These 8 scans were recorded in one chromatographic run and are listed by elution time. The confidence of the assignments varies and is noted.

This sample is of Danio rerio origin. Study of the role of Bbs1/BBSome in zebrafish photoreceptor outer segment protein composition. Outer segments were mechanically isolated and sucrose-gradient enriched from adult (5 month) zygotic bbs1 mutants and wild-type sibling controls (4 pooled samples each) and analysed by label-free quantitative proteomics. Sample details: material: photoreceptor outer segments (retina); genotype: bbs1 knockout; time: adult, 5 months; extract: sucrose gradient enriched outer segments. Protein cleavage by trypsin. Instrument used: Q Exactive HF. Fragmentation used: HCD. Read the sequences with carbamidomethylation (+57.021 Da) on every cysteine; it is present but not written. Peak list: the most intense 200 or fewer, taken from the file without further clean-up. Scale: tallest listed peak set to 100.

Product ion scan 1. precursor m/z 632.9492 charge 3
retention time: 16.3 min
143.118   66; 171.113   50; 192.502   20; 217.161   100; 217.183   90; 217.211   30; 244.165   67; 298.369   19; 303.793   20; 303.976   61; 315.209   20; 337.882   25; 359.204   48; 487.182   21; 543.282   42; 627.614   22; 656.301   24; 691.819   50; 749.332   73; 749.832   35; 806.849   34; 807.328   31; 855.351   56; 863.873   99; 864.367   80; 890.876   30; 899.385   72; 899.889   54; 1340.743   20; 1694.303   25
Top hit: VANDDAANHNQETSDAPK, 0.90
Interpreted peaks:
244.165  y2
315.209  y3
656.301  y12²⁺
691.819  y13²⁺
749.332  y14²⁺
806.849  y15²⁺
863.873  y16²⁺
899.385  y17²⁺
171.113  b2
855.351  y16-NH3²⁺
890.876  y17-NH3²⁺
143.118  a2
749.832  y14²⁺ iso1
899.889  y17²⁺ iso1

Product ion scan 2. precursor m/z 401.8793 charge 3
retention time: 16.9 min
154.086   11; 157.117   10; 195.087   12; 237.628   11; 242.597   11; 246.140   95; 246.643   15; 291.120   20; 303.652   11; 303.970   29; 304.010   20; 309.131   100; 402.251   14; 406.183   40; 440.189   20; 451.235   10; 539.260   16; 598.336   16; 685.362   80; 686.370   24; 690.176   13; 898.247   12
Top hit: HGNPISSHQVK, 0.99
Interpreted peaks:
598.336  y5
685.362  y6
195.087  b2
309.131  b3
406.183  b4
303.652  b6²⁺
291.120  b3-H2O
440.189  internal SSHQ
686.370  y6 iso1

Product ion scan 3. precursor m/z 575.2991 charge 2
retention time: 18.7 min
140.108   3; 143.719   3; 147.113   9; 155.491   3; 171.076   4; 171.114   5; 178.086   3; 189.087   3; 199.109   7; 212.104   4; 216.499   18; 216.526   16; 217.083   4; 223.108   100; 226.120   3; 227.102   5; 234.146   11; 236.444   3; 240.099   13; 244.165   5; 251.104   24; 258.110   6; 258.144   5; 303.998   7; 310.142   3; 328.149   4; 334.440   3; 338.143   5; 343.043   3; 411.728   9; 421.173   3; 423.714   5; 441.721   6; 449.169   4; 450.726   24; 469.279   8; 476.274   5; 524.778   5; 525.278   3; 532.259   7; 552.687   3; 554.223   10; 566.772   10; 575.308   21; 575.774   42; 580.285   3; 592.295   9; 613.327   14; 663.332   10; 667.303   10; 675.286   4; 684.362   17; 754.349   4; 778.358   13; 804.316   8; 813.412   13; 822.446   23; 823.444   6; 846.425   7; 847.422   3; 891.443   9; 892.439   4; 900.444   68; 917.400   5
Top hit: TPEPQQPQPK, 0.99
Interpreted peaks:
147.113  y1
244.165  y2
469.279  y4
822.446  y7
411.728  y7²⁺
524.778  y9²⁺
199.109  b2
328.149  b3
310.142  b3-H2O
171.114  a2
525.278  y9²⁺ iso1
823.444  y7 iso1
Further peaks fit a co-eluting peptide: SYSEAHEISK/2 at m/z 575.77, with y2 234.146, b2 251.104, y4 476.274, y5 613.327, b7 804.316, y7 813.412, y8 900.444, b8 917.400

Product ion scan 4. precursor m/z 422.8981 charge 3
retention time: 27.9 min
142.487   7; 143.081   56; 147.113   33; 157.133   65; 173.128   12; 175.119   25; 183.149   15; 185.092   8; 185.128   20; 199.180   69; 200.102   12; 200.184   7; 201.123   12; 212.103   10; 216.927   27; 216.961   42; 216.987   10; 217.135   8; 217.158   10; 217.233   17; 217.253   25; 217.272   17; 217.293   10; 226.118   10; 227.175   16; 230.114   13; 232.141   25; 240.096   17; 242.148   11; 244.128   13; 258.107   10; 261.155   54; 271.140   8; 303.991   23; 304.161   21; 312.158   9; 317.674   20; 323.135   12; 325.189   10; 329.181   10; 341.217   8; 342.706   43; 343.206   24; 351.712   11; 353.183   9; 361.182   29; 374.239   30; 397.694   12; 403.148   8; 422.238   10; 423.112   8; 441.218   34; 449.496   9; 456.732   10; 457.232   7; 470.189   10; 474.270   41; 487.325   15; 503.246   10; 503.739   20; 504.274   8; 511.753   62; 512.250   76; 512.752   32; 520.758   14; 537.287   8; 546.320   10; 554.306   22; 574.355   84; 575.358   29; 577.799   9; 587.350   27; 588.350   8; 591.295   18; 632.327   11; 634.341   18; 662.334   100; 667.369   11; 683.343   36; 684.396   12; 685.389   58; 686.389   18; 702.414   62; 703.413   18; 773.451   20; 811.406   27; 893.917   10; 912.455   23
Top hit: IIQTQELHER, 0.99
Interpreted peaks:
175.119  y1
304.161  y2
441.218  y3
554.306  y4
683.343  y5
811.406  y6
912.455  y7
456.732  y7²⁺
520.758  y8²⁺
227.175  b2
537.287  y4-NH3
397.694  y6-NH3²⁺
511.753  y8-H2O²⁺
512.250  y8-NH3²⁺
199.180  a2
200.184  a2 iso1
457.232  y7²⁺ iso1
512.752  y8-NH3²⁺ iso1

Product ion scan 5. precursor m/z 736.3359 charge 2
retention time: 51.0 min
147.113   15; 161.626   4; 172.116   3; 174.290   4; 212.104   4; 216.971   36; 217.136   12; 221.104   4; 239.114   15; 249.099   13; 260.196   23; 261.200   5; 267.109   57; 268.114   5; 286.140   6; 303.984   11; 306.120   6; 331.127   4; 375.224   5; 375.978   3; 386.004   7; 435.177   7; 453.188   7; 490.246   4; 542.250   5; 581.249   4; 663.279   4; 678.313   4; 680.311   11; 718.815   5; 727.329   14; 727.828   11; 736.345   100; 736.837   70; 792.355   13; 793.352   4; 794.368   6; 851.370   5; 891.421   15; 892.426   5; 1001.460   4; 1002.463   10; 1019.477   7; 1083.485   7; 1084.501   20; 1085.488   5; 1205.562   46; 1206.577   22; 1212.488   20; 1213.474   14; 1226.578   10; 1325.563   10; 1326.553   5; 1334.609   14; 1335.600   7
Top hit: HEWQVNGMDDIK, 0.99
Interpreted peaks:
147.113  y1
260.196  y2
375.224  y3
490.246  y4
678.313  y6
792.355  y7
891.421  y8
1019.477  y9
1205.562  y10
1334.609  y11
267.109  b2
453.188  b3
581.249  b4
680.311  b5
794.368  b6
851.370  b7
1212.488  b10
1325.563  b11
663.279  b11²⁺
1001.460  y9-H2O
1002.463  y9-NH3
249.099  b2-H2O
435.177  b3-H2O
239.114  a2
727.329  precursor-H2O²⁺
261.200  y2 iso1
268.114  b2 iso1
727.828  precursor-H2O²⁺ iso1
793.352  y7 iso1
892.426  y8 iso1

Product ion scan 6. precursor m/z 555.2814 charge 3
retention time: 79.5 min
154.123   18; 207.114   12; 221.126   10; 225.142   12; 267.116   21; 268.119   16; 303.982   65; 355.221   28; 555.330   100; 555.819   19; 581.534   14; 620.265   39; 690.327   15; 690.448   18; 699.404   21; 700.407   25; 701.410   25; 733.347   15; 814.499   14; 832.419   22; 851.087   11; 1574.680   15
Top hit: AYQQVLEVLDDSQR, 0.60
Interpreted peaks:
620.265  y5
733.347  y6
832.419  b7
207.114  a2

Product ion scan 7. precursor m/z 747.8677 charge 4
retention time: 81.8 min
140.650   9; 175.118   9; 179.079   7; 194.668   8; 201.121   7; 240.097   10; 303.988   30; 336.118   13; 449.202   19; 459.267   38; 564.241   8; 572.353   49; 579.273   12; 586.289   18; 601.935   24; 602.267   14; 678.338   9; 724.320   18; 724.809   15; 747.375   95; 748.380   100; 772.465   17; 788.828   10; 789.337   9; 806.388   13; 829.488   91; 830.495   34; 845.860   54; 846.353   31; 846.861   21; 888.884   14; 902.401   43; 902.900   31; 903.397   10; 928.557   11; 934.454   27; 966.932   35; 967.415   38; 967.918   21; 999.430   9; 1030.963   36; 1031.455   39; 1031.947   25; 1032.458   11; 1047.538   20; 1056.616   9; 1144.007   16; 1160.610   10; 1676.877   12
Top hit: RVTNDARENEM[Oxidation]DENLEQVGSIIGNLR, 0.90
Interpreted peaks:
175.118  y1
459.267  y4
572.353  y5
772.465  y7
829.488  y8
928.557  y9
1056.616  y10
586.289  b5
724.320  b12²⁺
788.828  b13²⁺
845.860  b14²⁺
564.241  b14³⁺
902.401  b15²⁺
601.935  b15³⁺
966.932  b16²⁺
1030.963  b17²⁺
1144.007  b20-NH3²⁺
602.267  b15³⁺ iso1
830.495  y8 iso1
902.900  b15²⁺ iso1
903.397  b15²⁺ iso2

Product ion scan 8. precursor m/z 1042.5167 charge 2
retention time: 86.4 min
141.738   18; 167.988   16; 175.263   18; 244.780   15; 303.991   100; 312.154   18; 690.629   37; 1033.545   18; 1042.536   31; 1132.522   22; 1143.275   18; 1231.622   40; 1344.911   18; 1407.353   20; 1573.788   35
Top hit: DPVAQGDAVVQTLEQETQR, 0.60
Interpreted peaks:
1231.622  y10
1573.788  y14
312.154  b3